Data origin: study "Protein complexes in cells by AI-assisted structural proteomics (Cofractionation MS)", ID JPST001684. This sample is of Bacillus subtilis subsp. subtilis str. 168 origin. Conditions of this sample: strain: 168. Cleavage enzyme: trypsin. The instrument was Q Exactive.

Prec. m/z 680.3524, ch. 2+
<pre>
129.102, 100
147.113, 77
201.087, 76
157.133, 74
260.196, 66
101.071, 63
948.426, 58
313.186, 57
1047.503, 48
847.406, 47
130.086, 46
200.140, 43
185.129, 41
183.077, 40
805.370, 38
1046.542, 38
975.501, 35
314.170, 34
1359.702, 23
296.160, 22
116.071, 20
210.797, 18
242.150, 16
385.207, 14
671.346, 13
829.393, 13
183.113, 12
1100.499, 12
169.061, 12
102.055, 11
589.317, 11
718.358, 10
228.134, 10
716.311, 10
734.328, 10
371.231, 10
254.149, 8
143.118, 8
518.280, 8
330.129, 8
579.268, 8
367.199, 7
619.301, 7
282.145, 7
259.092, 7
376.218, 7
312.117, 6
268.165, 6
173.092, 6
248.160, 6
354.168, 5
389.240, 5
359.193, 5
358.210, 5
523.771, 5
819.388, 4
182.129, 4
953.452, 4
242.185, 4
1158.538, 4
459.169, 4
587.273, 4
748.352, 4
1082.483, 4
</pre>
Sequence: E[Methyl]GIAKEEAEELK [fairly confident, 90%]
PTMs: methylation on E1; Elemental formula: C58H98N14O23; Calculated monoisotopic mass: 1358.6929 Da; Share of listed intensity explained: 69%; Bond coverage: 10 of 11; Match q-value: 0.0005; Protein match: Large ribosomal subunit protein bL12 (rplL, P02394); Species: Bacillus subtilis; Measured neutral mass: 1358.690 Da
Fragment assignments:
  147.113 y1+
  260.196 y2+
  389.240 y3+
  518.280 y4+
  589.317 y5+
  718.358 y6+
  847.406 y7+
  975.501 y8+
  1046.542 y9+
  523.771 y9++
  201.087 b2+
  314.170 b3+
  385.207 b4+
  1100.499 b10+
  129.102 y1-H2O+
  130.086 y1-NH3+
  242.185 y2-H2O+
  371.231 y3-H2O+
  829.393 y7-H2O+
  183.077 b2-H2O+
  296.160 b3-H2O+
  367.199 b4-H2O+
  953.452 b9-H2O+
  1082.483 b10-H2O+
  116.071 a1+
  173.092 a2+
  671.346 precursor-H2O++
  1359.702 precursor+
  157.133 int. IA-CO
  185.129 int. IA
  200.140 int. AK
  242.150 int. GIA
  259.092 int. EE
  312.117 int. EEA-H2O
  330.129 int. EEA
  459.169 int. EEAE
  102.055 Imm-E